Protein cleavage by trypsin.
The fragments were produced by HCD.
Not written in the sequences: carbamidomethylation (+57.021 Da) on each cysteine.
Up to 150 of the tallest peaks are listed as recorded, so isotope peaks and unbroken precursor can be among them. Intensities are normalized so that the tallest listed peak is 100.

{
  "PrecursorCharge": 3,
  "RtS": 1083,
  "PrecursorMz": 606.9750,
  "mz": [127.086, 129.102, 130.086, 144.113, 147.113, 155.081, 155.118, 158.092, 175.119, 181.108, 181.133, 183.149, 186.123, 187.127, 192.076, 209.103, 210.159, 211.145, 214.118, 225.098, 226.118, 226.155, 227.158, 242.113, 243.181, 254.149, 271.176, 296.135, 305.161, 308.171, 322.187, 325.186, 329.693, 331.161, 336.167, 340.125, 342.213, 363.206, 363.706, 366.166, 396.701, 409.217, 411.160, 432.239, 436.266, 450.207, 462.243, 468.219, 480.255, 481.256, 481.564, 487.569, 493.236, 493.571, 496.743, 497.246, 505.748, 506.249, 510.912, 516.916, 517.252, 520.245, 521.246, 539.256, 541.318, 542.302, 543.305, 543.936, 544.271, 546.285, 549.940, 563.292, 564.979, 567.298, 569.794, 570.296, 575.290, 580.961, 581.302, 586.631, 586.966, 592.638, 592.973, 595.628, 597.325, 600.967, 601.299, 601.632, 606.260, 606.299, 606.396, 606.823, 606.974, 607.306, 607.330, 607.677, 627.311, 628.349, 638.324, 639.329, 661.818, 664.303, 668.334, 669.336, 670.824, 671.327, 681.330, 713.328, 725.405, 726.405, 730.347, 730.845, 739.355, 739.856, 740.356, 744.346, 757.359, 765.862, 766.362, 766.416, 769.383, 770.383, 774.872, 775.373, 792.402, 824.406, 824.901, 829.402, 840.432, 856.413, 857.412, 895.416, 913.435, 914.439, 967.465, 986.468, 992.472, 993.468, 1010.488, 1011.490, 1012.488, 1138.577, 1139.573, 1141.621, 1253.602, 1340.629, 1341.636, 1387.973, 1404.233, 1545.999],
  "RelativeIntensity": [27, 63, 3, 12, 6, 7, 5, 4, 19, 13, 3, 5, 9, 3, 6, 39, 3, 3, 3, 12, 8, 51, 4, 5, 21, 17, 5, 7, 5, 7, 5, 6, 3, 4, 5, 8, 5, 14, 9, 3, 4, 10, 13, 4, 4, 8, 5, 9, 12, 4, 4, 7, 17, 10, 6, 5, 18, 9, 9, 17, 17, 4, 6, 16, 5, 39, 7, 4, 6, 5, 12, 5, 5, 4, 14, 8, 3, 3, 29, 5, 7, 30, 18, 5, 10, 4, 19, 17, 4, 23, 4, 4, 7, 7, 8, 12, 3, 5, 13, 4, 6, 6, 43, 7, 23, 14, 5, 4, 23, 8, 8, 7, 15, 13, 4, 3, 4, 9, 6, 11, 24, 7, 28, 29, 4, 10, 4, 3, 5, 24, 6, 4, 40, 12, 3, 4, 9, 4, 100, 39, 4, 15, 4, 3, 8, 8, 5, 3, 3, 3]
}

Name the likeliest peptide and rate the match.
(+43.01)-KVAHSDKPGSTSTASFR, probability 99%

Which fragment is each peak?
175.119  y1+ +R
322.187  y2+ +F
409.217  y3+ +S
480.255  y4+ +A
581.302  y5+ +T
668.334  y6+ +S
769.383  y7+ +T
856.413  y8+ +S
913.435  y9+ +G
1010.488  y10+ +P
505.748  y10++
1138.577  y11+ +K
569.794  y11++
1253.602  y12+ +D
627.311  y12++
670.824  y13++ +S
739.355  y14++ +H
493.236  y14+++
774.872  y15++ +A
516.916  y15+++
824.406  y16++ +V
549.940  y16+++
271.176  b2+ +(+43.01)-KV
342.213  b3+ +A
681.330  b6+ +HSD
158.092  y1-NH3+
305.161  y2-NH3+
563.292  y5-H2O+
992.472  y10-H2O+
496.743  y10-H2O++
730.347  y14-H2O++
765.862  y15-H2O++
254.149  b2-NH3+
127.086  b2-H2O++
325.186  b3-NH3+
462.243  b4-NH3+
664.303  b6-NH3+
792.402  b7-NH3+
396.701  b7-NH3++
661.818  b13-NH3++
144.113  a1+
243.181  a2+
600.967  parent-H2O+++
601.299  parent-NH3+++
606.974  parent+++
155.081  internal PG
181.108  internal AH-CO
209.103  internal AH
225.098  internal HS
226.155  internal KP
242.113  internal PGS
296.135  internal AHS
308.171  internal VAH
331.161  internal SDK
340.125  internal HSD
411.160  internal AHSD
468.219  internal HSDK
227.158  internal KP isotope
481.256  y4+ isotope
493.571  y14+++ isotope
497.246  y10-H2O++ isotope
506.249  y10++ isotope
517.252  y15+++ isotope
570.296  y11++ isotope
601.632  parent-NH3+++ isotope
607.306  parent+++ isotope
669.336  y6+ isotope
671.327  y13++ isotope
730.845  y14-H2O++ isotope
739.856  y14++ isotope
740.356  y14++ 2nd isotope
766.362  y15-H2O++ isotope
770.383  y7+ isotope
775.373  y15++ isotope
824.901  y16++ isotope
857.412  y8+ isotope
914.439  y9+ isotope
993.468  y10-H2O+ isotope
1011.490  y10+ isotope
1012.488  y10+ 2nd isotope
1139.573  y11+ isotope